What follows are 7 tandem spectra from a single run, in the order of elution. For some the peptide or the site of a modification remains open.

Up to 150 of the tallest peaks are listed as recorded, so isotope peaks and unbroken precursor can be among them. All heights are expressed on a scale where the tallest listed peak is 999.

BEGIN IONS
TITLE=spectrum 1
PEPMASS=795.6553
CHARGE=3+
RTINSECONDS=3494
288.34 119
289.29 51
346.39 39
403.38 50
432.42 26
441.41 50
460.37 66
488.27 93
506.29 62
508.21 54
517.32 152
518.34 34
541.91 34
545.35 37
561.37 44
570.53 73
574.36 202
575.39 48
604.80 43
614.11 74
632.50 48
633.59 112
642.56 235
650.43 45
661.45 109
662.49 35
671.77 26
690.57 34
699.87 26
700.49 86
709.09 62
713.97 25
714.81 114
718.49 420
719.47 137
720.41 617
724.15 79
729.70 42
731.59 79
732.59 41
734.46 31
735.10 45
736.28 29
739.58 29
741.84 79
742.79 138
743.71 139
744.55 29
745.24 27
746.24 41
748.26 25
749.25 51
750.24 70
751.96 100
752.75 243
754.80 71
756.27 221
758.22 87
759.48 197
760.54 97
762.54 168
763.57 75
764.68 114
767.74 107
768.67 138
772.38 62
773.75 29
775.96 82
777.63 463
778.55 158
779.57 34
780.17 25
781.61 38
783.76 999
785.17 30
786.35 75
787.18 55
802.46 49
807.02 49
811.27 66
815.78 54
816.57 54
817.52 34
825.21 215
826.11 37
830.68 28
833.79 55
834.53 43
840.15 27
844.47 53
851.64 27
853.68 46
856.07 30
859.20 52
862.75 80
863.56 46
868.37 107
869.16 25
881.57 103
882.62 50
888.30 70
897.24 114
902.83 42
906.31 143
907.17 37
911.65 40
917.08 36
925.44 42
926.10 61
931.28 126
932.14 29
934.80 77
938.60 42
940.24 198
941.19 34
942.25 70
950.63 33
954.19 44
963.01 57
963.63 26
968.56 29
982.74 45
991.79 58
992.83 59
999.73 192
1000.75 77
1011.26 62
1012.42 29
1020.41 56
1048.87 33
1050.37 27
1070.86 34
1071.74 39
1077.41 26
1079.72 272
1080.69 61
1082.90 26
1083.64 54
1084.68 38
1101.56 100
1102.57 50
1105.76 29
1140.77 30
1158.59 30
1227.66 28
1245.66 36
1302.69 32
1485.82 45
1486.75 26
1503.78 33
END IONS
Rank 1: no confident match
Neutral mass: 2383.944 Da

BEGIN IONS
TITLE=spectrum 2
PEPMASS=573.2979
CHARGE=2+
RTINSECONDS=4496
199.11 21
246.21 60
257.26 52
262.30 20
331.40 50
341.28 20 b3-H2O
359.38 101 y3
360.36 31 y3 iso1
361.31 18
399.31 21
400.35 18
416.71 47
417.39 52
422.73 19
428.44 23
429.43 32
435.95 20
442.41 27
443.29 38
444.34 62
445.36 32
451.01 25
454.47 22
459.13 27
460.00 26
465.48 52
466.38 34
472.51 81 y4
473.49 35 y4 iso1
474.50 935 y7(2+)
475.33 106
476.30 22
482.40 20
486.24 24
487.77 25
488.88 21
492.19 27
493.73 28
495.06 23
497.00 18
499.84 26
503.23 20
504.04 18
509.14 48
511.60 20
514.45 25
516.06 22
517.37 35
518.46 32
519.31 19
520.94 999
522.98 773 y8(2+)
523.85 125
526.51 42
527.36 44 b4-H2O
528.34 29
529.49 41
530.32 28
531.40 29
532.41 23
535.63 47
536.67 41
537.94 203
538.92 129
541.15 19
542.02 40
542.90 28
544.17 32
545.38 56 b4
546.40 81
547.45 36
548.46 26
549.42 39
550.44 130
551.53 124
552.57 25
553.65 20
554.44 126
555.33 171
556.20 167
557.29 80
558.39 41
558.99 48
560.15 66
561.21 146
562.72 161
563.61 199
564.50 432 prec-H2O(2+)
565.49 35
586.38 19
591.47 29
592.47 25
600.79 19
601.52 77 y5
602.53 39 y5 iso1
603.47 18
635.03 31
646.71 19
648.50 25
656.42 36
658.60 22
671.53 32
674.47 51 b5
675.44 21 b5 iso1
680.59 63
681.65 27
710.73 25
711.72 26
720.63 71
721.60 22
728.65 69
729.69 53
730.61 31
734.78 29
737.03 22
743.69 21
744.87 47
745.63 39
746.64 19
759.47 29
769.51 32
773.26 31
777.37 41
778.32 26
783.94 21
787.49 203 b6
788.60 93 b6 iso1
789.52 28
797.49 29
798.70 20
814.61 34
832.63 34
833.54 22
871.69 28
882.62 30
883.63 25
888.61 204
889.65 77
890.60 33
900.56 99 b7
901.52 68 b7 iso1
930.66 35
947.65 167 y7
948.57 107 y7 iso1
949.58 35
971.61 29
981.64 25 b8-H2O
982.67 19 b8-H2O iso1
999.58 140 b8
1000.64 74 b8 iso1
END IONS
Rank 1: TPC[Carbamidomethyl]E[Carbamidomethyl]EILVK
Estimated probability: 75%
Other contenders: other - 25%
Neutral mass: 1144.581 Da

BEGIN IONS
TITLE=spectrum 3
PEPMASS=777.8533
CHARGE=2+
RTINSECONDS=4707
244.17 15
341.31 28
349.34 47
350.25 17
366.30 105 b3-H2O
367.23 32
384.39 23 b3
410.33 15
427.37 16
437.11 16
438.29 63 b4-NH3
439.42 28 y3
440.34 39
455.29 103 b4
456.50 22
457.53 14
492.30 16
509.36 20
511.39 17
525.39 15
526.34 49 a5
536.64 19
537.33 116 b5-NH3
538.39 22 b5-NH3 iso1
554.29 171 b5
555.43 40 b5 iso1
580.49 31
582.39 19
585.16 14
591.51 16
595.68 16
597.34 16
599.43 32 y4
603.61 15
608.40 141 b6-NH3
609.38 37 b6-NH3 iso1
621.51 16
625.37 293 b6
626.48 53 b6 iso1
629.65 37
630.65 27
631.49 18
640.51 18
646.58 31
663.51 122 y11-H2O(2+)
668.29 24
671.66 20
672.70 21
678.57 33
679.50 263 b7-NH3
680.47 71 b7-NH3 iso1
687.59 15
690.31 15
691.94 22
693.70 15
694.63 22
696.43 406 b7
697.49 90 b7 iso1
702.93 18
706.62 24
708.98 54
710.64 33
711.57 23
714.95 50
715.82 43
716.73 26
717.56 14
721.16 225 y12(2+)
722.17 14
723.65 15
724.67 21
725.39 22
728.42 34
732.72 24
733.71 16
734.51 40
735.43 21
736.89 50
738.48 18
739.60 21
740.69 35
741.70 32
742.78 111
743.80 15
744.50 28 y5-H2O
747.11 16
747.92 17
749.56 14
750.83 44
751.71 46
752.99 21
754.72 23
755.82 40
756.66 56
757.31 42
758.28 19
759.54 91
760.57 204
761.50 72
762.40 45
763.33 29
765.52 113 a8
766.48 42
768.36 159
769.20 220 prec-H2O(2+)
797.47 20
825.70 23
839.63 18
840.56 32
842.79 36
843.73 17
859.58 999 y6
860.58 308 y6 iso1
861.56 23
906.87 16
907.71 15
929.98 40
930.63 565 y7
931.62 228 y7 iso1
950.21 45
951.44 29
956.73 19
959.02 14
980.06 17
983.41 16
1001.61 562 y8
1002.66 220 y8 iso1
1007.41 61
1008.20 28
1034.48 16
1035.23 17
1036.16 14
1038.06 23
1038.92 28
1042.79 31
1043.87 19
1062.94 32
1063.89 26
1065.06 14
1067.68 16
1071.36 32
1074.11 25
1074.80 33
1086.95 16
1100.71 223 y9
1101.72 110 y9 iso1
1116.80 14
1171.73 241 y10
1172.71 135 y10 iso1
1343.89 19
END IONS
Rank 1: NPD[Carbamidomethyl]AVAAPYC[Carbamidomethyl]YTR
Estimated probability: 90%
Cleavages seen: 8 of 12
Neutral mass: 1553.692 Da

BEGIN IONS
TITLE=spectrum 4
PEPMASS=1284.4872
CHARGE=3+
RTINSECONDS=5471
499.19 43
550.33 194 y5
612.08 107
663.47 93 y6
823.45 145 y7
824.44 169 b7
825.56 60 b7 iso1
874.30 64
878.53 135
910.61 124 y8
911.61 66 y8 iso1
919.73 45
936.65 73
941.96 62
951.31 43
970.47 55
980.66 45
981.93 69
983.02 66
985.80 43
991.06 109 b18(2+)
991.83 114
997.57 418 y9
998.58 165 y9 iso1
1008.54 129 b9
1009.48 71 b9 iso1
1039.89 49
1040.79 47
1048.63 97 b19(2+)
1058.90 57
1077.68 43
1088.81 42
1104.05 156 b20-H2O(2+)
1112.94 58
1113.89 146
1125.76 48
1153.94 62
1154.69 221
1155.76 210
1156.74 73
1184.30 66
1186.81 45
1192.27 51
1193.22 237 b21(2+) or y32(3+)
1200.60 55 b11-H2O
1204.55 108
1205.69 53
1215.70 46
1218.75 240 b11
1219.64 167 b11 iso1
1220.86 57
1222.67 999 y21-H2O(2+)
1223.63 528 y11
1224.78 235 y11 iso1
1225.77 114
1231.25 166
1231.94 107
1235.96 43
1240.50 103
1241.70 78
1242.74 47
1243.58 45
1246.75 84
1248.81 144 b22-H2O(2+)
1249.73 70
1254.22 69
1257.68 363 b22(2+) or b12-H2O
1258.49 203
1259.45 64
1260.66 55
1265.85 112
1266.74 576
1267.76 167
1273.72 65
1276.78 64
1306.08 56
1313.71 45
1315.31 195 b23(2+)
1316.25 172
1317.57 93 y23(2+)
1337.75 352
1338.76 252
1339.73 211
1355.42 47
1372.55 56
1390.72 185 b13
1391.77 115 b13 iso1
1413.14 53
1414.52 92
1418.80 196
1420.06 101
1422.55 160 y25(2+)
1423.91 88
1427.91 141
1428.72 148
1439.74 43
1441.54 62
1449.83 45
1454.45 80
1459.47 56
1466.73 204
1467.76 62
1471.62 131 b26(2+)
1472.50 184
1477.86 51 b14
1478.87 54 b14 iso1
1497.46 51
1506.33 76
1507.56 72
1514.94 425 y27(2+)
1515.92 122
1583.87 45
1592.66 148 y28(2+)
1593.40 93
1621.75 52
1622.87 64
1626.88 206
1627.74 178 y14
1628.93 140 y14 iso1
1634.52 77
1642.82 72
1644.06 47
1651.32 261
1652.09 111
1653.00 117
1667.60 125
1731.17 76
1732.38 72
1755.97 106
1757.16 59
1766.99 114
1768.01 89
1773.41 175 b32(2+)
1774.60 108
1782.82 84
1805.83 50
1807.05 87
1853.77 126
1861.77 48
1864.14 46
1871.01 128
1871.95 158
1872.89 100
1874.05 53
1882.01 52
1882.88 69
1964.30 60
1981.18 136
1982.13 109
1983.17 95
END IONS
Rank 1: DC[Carbamidomethyl]DGGYRPSPLGDSC[Carbamidomethyl]EDVDEC[Carbamidomethyl]EDPQ[Deamidated]SSC[Carbamidomethyl]LGGEC[Carbamidomethyl]K
Estimated probability: 35%
Other contenders: other - 65%
Neutral mass: 3850.440 Da

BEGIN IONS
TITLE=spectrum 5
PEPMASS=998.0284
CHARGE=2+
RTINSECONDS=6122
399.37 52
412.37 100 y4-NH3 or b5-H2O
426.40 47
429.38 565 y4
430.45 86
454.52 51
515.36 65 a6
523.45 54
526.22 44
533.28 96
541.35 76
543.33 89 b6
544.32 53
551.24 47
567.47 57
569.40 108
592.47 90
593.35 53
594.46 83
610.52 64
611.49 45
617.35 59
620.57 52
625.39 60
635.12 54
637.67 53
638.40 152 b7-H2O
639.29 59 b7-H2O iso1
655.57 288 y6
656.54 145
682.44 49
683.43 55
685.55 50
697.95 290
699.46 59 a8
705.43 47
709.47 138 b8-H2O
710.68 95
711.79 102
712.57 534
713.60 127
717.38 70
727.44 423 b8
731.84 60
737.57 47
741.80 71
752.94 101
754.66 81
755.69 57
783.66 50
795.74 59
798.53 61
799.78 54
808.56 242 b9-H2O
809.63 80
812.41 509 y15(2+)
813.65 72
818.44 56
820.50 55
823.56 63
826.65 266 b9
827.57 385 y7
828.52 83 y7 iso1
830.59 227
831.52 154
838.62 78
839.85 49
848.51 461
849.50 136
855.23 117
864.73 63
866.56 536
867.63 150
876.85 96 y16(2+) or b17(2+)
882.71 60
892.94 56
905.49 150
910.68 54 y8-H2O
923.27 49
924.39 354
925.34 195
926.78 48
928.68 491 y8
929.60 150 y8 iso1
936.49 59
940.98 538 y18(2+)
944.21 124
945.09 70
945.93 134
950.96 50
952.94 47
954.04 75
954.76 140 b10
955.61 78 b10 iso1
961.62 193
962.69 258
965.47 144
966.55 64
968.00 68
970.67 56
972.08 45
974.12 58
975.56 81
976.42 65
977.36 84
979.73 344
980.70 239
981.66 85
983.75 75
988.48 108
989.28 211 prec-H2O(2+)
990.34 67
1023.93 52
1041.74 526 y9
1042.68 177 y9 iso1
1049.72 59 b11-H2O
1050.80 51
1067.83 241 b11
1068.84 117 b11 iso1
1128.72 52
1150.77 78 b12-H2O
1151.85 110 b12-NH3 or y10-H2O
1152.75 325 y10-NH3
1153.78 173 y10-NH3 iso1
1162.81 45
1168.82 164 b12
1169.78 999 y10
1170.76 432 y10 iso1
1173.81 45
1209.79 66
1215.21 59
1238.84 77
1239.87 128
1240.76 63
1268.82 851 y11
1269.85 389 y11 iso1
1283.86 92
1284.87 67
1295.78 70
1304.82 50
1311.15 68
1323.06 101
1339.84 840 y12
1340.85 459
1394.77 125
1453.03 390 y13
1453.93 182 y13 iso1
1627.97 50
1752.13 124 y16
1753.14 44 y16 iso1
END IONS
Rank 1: DAGEGLLAVQITD[Carbamidomethyl]PEGKPK
Estimated probability: 45%
Other contenders: DAGEGLLAVQITDPE[Carbamidomethyl]GKPK - 25%; other - 30%
Positional isomers that this scan does not fully resolve.
Neutral mass: 1994.042 Da

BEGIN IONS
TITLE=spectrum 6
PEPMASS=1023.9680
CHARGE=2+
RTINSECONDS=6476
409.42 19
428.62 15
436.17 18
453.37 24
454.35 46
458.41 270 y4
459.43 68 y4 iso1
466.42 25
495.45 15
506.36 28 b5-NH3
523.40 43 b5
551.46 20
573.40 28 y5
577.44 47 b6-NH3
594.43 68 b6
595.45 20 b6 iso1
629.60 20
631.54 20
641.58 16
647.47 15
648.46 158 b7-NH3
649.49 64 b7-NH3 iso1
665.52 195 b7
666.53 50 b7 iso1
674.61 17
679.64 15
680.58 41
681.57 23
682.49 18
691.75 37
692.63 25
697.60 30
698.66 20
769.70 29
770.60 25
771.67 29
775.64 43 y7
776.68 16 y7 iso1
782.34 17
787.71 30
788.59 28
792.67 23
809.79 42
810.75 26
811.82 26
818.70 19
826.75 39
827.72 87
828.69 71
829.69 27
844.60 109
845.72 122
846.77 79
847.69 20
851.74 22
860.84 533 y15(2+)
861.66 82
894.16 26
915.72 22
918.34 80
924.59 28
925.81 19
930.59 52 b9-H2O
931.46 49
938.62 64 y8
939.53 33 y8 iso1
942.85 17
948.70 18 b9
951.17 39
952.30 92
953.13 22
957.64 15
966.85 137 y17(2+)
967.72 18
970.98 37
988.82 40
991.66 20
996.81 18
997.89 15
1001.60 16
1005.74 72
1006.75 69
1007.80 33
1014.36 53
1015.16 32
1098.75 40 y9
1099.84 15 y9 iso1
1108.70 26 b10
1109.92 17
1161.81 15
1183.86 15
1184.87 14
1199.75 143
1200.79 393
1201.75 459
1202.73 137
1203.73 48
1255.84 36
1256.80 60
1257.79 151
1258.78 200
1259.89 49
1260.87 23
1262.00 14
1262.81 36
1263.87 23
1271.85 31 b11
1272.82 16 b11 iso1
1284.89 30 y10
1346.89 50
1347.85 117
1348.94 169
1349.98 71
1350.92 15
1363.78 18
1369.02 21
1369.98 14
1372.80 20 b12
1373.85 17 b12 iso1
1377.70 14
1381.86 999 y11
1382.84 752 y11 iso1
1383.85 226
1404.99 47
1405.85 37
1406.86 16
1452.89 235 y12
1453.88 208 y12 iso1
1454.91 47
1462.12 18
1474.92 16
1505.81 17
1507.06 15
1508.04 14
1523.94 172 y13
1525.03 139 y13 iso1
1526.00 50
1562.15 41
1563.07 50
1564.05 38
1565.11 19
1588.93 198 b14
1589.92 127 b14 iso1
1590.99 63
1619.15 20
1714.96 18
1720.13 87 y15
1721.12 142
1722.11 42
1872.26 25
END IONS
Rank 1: NPDPVAAPWC[Carbamidomethyl]YTTDPSVR picked at isotope +1
Estimated probability: 60%
Other contenders: N[Deamidated]PDPVAAPWC[Carbamidomethyl]YTTDPSVR - 20%; other - 20%
Neutral mass: 2045.921 Da (M+1 peak)

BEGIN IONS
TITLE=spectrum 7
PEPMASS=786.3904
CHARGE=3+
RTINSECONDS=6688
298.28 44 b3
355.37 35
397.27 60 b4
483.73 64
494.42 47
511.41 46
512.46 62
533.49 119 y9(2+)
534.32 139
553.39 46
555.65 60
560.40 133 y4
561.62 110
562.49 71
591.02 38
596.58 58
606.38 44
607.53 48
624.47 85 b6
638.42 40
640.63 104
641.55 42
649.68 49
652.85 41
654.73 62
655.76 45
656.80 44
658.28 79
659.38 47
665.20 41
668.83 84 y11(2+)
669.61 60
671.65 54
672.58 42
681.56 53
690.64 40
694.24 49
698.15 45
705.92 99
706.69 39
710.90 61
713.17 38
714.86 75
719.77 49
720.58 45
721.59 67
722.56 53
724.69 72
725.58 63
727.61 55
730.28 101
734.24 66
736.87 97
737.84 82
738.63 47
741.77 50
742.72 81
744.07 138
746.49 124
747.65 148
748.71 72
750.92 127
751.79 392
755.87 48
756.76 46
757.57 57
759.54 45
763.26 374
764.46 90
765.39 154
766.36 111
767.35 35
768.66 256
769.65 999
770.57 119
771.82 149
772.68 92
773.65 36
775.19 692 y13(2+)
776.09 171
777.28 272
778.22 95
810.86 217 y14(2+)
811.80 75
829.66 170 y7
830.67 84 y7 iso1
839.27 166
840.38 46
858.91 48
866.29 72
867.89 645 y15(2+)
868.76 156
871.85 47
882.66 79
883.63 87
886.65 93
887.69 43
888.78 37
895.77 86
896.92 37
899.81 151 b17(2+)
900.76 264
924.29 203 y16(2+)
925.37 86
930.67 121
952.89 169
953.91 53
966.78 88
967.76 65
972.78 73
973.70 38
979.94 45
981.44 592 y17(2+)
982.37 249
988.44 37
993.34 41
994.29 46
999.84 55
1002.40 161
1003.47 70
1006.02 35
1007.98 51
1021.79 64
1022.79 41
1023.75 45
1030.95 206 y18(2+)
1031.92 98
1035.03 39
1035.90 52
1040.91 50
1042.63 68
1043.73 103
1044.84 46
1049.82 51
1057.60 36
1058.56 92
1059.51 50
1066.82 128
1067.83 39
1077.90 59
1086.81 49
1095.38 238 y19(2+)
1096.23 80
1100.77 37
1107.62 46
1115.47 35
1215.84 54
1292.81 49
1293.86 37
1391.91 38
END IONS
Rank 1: APEVNLNAPDVD[Carbamidomethyl]VHGPDWNLK
Estimated probability: 45%
Other contenders: APEVNLNAPDVDVHGPD[Carbamidomethyl]WNLK - 10%; APEVNLNAPD[Carbamidomethyl]VDVHGPDWNLK - 5%; APEVNLNAPDVDVH[Carbamidomethyl]GPDWNLK - 5%; other - 35%
Positional isomers that this scan does not fully resolve.
Neutral mass: 2356.149 Da

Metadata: The sample is from Homo sapiens. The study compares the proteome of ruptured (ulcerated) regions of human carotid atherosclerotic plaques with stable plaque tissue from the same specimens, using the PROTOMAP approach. Sample details: material: carotid atherosclerotic plaque tissue; clinical group: carotid atherosclerosis; method: SDS-PAGE in-gel tryptic digest, label-free LC-MS/MS; fraction: gel band 1. Enzyme: trypsin. Fragmentation by CID. MS2 resolution: low (0.5 m/z tolerance).